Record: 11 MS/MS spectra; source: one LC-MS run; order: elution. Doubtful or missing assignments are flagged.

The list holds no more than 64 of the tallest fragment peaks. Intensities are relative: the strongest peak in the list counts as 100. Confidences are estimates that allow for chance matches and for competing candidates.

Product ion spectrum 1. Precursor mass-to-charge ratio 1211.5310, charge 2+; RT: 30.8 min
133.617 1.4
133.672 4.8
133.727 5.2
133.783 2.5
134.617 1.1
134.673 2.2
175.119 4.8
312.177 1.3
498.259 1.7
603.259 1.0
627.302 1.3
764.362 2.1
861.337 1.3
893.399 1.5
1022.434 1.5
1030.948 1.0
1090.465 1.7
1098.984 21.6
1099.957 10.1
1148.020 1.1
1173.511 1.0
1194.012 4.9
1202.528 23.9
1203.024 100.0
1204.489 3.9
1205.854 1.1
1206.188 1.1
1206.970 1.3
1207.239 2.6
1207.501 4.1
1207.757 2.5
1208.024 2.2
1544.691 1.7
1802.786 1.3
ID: QPHQEEEHEQKEEHEWHR (high, 99%)
PTMs: none | Elemental formula: C102H144N34O36 | Theoretical neutral mass: 2421.0482 Da | Share of listed intensity explained: 76% | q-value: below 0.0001
Identified fragments: 1203.024 parent-NH3 2+, 1202.528 parent-H2O 2+, 1098.984 y(16) 2+, 175.119 y(1), 764.362 y(5), 1090.465 y(16)-NH3 2+, 1544.691 y(11), 498.259 y(3), 1022.434 y(7), 893.399 y(6), 312.177 y(2), 627.302 y(4), 861.337 b(7)-NH3, 1802.786 y(13), 603.259 b(5)-NH3

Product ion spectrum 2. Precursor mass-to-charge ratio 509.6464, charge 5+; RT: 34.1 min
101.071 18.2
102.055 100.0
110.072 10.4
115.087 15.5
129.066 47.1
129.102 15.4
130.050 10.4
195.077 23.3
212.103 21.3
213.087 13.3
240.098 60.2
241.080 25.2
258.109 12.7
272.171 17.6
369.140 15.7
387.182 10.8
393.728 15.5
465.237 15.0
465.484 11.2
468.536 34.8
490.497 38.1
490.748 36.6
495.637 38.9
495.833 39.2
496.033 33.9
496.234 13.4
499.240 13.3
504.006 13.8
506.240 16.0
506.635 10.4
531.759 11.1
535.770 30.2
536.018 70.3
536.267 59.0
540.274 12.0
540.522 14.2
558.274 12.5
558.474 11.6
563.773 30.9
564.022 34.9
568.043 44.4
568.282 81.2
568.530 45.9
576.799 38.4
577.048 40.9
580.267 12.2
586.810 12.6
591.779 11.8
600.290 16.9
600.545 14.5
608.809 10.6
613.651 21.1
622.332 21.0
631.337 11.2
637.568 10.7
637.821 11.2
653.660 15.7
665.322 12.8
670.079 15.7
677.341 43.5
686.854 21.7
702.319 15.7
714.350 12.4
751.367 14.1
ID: EQEQATREAEEAQREQEQAKR (fairly high, 90%)
PTMs: none | Elemental formula: C100H166N36O42 | Theoretical neutral mass: 2543.1960 Da | Share of listed intensity explained: 24% | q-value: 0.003
Identified fragments: 102.055 a(1), 240.098 b(2)-H2O, 677.341 y(17) 3+, 241.080 b(2)-NH3, 686.854 y(11) 2+, 622.332 y(10) 2+, 101.071 Q immonium, 506.240 parent-NH3 5+, 369.140 b(3)-H2O, 653.660 y(16) 3+, 751.367 y(12) 2+, 258.109 b(2), 586.810 y(9) 2+

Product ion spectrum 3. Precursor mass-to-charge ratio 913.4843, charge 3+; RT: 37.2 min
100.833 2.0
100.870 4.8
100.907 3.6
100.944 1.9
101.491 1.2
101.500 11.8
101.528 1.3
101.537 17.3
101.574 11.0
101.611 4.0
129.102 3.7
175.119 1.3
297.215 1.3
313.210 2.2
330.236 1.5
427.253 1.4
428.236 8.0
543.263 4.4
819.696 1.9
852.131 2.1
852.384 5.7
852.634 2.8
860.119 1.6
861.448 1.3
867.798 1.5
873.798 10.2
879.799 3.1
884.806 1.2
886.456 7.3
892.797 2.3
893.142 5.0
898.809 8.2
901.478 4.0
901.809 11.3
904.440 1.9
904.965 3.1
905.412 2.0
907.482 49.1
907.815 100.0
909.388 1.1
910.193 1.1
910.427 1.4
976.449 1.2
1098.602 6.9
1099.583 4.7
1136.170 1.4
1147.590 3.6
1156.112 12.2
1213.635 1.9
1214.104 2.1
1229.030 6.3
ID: RRDDAPRPGQPGGQGPRPAGTAAPVRT (low, 60%)
Identified fragments: 907.815 parent-NH3 3+, 907.482 parent-H2O 3+, 1156.112 y(24) 2+, 428.236 b(3), 1098.602 y(23) 2+, 543.263 b(4), 1147.590 y(24)-NH3 2+, 313.210 b(2), 1213.635 y(25) 2+, 861.448 y(26) 3+

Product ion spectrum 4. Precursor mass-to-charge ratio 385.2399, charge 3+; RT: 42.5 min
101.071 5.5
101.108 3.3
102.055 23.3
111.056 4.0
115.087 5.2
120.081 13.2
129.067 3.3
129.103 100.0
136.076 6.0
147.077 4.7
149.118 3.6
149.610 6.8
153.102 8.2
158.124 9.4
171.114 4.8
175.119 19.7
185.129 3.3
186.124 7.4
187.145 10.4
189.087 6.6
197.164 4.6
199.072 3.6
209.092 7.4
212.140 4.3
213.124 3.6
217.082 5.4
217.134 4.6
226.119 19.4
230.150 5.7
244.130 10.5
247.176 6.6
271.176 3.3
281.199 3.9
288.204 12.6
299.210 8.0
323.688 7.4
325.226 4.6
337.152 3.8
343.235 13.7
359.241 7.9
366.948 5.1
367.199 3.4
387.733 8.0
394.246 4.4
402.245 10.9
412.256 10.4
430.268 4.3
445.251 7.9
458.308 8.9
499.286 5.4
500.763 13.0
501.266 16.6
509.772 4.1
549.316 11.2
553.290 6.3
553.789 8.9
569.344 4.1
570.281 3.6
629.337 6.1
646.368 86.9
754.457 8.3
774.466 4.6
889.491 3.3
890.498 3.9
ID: LGKTPAQVALR (fairly high, 90%)
PTMs: none | Elemental formula: C51H92N16O14 | Theoretical neutral mass: 1152.6979 Da | Share of listed intensity explained: 15% | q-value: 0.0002
Identified fragments: 175.119 y(1), 288.204 y(2), 458.308 y(4), 754.457 y(7), 153.102 b(2)-H2O, 299.210 b(3), 359.241 y(3), 101.071 Q immonium, 171.114 b(2), 569.344 y(5)-NH3, 281.199 b(3)-H2O, 101.108 K immonium, 271.176 y(2)-NH3
Probable second peptide in the scan: KTISSEDKPFNLR (4+), giving 230.150 b(2), 343.235 b(3), 402.245 y(3), 430.268 b(4), 549.316 y(4), 646.368 y(5), 774.466 y(6), 889.491 y(7)

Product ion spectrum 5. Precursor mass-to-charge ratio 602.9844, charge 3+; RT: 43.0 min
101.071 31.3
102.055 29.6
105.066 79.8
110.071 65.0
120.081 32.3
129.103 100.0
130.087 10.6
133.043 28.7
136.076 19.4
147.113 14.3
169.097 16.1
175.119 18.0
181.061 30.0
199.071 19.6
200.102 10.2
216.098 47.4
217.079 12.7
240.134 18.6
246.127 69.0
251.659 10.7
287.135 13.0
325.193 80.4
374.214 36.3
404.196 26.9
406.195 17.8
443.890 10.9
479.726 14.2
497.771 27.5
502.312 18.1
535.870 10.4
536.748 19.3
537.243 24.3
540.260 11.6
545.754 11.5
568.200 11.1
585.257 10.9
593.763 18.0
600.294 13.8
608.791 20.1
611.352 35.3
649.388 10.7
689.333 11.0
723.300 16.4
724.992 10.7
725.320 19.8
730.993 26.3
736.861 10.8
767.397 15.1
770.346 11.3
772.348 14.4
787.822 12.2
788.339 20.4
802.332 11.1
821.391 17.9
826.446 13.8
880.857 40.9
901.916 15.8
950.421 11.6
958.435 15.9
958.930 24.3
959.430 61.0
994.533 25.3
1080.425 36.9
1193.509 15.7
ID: VSAASSAPAAPASQPAQAPK (low, 60%)
Identified fragments: 129.103 y(1)-H2O, 611.352 y(6), 101.071 Q immonium, 497.771 y(10) 2+, 994.533 y(10), 240.134 b(3)-H2O, 169.097 b(2)-H2O, 147.113 y(1), 826.446 y(8), 130.087 y(1)-NH3
Probable second peptide in the scan: TNERDEGYDLHDEANFKQAR (4+), giving 175.119 y(1), 216.098 b(2), 374.214 y(3), 502.312 y(4), 802.332 b(7), 1080.425 b(9), 1193.509 b(10)

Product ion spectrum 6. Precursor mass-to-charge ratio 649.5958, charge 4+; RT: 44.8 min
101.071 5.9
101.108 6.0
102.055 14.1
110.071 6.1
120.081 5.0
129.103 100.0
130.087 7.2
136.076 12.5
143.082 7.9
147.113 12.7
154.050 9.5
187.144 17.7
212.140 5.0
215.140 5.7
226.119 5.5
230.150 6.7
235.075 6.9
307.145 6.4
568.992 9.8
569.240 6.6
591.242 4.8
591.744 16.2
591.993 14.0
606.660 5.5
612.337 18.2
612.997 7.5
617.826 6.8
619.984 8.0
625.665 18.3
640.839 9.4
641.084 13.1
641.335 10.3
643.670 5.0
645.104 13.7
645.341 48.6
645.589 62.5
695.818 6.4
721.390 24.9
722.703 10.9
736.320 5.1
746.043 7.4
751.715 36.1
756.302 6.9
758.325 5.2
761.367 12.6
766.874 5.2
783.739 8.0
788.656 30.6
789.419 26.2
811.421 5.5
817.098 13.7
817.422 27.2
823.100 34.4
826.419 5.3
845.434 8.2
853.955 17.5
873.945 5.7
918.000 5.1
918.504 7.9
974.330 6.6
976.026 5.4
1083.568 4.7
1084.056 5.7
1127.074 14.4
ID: KTISSEDKPFNLRSRDPIYSNK (fairly high, 90%)
PTMs: none | Elemental formula: C113H183N33O37 | Theoretical neutral mass: 2594.3453 Da | Share of listed intensity explained: 63% | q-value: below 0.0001
Identified fragments: 129.103 y(1)-H2O, 645.589 parent-NH3 4+ isotope, 645.341 parent-NH3 4+, 751.715 y(19) 3+, 823.100 y(21) 3+, 789.419 y(20) 3+, 721.390 y(6), 625.665 b(16) 3+, 612.337 y(15) 3+, 187.144 internal TI-CO, 853.955 y(14) 2+, 1127.074 y(19) 2+, 102.055 E immonium, 817.098 b(21) 3+, 147.113 y(1), 761.367 b(7), 136.076 Y immonium, 722.703 y(18) 3+, 845.434 y(14)-NH3 2+, 918.504 y(15) 2+ isotope, 130.087 y(1)-NH3, 230.150 b(2), 101.108 a(1), 215.140 internal TI, 918.000 y(15) 2+, 120.081 F immonium, 212.140 b(2)-H2O

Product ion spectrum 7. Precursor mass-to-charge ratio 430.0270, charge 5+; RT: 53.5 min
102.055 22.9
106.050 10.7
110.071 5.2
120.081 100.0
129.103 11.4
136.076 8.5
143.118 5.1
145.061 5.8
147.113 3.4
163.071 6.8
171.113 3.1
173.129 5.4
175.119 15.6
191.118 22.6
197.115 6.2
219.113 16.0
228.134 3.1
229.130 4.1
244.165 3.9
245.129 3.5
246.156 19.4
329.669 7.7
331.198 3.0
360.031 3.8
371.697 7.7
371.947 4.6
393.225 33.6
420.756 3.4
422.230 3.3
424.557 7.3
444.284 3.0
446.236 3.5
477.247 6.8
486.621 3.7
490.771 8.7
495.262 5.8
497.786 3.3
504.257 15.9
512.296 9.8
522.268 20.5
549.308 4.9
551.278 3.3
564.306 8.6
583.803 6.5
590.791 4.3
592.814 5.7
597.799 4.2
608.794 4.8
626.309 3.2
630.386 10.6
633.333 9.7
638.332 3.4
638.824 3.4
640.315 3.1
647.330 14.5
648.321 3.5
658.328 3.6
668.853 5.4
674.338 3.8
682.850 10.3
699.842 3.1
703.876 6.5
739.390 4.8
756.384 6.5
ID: FAVDEHNKKQNSLLEFAR (fairly high, 90%)
PTMs: none | Elemental formula: C95H148N28O29 | Theoretical neutral mass: 2145.0967 Da | Share of listed intensity explained: 53% | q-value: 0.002
Identified fragments: 120.081 F immonium, 393.225 y(3), 102.055 E immonium, 191.118 a(2), 522.268 y(4), 246.156 y(2), 219.113 b(2), 504.257 y(4)-H2O, 175.119 y(1), 756.384 b(13) 2+, 197.115 y(3) 2+, 110.071 H immonium, 143.118 internal AV-CO, 590.791 b(10)-NH3 2+, 229.130 y(2)-NH3, 171.113 internal AV, 699.842 b(12) 2+

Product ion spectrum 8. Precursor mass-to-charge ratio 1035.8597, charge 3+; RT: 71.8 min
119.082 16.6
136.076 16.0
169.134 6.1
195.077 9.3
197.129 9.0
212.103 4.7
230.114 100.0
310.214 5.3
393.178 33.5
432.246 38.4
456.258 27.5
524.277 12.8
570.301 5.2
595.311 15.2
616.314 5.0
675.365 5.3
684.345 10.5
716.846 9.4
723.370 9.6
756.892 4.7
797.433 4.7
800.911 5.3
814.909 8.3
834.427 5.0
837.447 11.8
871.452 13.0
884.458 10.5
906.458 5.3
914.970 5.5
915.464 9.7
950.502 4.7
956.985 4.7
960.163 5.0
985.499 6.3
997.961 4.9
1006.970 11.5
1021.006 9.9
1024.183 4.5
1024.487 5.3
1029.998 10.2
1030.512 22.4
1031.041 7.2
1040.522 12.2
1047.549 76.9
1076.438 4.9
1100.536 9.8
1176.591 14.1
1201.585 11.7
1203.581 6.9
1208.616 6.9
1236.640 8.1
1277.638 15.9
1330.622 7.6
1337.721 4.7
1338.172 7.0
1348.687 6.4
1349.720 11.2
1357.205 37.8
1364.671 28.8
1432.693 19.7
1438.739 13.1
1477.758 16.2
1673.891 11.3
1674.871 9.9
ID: TQYPLSGSHDKFAPVLSTEPNIQYPSTK (fairly high, 90%)
PTMs: none | Elemental formula: C140H213N35O45 | Theoretical neutral mass: 3104.5455 Da | Share of listed intensity explained: 71% | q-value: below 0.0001
Identified fragments: 230.114 b(2), 1047.549 y(9), 432.246 y(4), 1357.205 y(25) 2+, 393.178 b(3), 1364.671 y(12), 1030.512 y(9)-NH3, 1432.693 b(13), 1477.758 y(13), 136.076 Y immonium, 1277.638 y(11), 595.311 y(5), 1176.591 y(10), 1438.739 y(26) 2+, 871.452 b(16) 2+, 524.277 y(9) 2+, 837.447 y(15) 2+, 1673.891 y(15), 1021.006 b(19)-H2O 2+, 915.464 b(17) 2+ isotope, 723.370 y(6), 716.846 b(13) 2+, 197.129 internal PV, 814.909 b(15) 2+, 1208.616 y(22) 2+, 1348.687 y(25)-NH3 2+, 169.134 internal PV-CO, 914.970 b(17) 2+, 906.458 b(17)-NH3 2+, 310.214 internal PVL, 616.314 internal PNIQY, 212.103 b(2)-H2O, 956.985 b(18)-NH3 2+, 950.502 y(8)

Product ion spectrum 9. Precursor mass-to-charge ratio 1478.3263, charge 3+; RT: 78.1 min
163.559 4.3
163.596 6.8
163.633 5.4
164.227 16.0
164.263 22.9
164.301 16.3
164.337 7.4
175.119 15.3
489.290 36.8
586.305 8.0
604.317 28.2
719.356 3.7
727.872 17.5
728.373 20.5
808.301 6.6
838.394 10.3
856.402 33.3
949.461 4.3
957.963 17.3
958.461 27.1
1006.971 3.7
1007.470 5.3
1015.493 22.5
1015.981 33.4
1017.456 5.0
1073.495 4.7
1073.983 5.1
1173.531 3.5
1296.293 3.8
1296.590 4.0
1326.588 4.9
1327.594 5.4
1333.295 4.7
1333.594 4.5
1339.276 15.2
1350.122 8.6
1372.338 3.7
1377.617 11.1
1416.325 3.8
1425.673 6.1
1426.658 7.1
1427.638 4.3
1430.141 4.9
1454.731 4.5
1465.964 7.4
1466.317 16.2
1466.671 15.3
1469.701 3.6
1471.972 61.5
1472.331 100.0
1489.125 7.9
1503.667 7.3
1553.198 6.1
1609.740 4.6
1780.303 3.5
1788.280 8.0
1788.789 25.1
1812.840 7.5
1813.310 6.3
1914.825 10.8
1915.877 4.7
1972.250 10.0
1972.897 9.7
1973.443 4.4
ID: VSDDEFNNYKLVFC(cam)TQQAEDDKC(cam)GDIGISIDHDDGTRR (low, 60%)
Identified fragments: 1472.331 parent-H2O 3+, 489.290 y(4), 856.402 y(7), 604.317 y(5), 958.461 y(17) 2+ isotope, 728.373 y(13) 2+ isotope, 727.872 y(13) 2+, 957.963 y(17) 2+, 175.119 y(1), 838.394 y(7)-H2O, 586.305 y(5)-H2O, 1454.731 y(13), 1780.303 b(31)-H2O 2+

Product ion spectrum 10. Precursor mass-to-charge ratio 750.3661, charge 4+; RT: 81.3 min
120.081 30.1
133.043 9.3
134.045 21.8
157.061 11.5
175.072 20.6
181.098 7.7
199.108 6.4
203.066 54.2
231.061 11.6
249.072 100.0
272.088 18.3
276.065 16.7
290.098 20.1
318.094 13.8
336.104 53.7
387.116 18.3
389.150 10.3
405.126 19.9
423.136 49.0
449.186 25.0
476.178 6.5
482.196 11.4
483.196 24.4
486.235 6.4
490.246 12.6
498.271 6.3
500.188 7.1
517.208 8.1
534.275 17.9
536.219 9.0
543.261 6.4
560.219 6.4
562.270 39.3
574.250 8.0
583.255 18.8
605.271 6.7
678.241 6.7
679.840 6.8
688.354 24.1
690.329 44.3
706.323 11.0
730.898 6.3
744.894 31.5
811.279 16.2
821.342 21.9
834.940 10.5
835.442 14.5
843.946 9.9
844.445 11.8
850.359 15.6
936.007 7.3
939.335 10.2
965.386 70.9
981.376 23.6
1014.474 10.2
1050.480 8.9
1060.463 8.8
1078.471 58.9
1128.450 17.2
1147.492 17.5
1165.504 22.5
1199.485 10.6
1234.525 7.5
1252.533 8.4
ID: TDHQPIKEAALGNIPTIAFC(cam)DTDSPMR (fairly high, 90%)
PTMs: carbamidomethylation on C20 | Elemental formula: C128H204N36O43S2 | Theoretical neutral mass: 2997.4324 Da | Share of listed intensity explained: 22% | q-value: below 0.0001
Identified fragments: 744.894 b(14) 2+, 120.081 F immonium, 688.354 b(13) 2+, 981.376 y(8), 821.342 y(7), 1128.450 y(9), 835.442 b(16)-NH3 2+, 490.246 y(4), 844.445 b(16) 2+ isotope, 482.196 b(4), 706.323 y(6), 1199.485 y(10), 834.940 b(16)-H2O 2+, 843.946 b(16) 2+, 133.043 C(cam) immonium, 936.007 b(18) 2+, 679.840 b(13)-NH3 2+, 605.271 y(5)
Probable second peptide in the scan: FGPM(ox)IQC(cam)DLSSDD (2+), giving 134.045 y(1), 249.072 y(2), 336.104 y(3), 423.136 y(4), 449.186 b(4), 536.219 y(5), 562.270 b(5), 690.329 b(6), 811.279 y(7), 850.359 b(7), 939.335 y(8), 965.386 b(8), 1078.471 b(9), 1165.504 b(10), 1252.533 b(11)

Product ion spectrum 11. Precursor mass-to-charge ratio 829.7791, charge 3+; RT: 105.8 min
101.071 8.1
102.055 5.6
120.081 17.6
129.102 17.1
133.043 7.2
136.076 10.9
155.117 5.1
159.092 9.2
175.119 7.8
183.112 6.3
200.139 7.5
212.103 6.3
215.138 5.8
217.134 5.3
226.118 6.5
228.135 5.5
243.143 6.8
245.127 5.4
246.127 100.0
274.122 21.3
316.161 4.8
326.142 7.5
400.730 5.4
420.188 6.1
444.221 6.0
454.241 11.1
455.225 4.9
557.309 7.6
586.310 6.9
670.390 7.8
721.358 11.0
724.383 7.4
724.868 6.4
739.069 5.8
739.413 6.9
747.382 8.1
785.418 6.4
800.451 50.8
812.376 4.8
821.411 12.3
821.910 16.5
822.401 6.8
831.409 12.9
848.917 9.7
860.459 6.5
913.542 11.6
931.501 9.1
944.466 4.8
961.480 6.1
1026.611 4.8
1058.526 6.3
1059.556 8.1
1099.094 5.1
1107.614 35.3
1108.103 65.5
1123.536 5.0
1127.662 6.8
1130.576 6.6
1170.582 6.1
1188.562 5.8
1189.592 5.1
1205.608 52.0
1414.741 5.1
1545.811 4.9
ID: C(cam)IPFAQLLDSSQTLLPADELKK (fairly high, 90%)
PTMs: carbamidomethylation on C1 | Elemental formula: C111H183N27O35S | Theoretical neutral mass: 2486.3091 Da | Share of listed intensity explained: 43% | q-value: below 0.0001
Identified fragments: 246.127 a(2), 800.451 y(7), 1107.614 y(20) 2+, 274.122 b(2), 120.081 F immonium, 129.102 y(1)-H2O, 913.542 y(8), 101.071 Q immonium, 670.390 internal PFAQLL, 557.309 internal PFAQL, 133.043 a(1), 1127.662 y(10), 1058.526 b(9), 444.221 internal PFAQ, 102.055 E immonium, 400.730 y(7) 2+, 1099.094 y(20)-NH3 2+, 1026.611 y(9)

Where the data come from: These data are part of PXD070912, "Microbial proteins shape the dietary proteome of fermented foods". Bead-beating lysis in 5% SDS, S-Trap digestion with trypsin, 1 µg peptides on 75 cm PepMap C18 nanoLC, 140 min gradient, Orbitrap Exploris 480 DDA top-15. The peptides result from digestion with trypsin. Instrument: Orbitrap Exploris 480; fragmentation: HCD.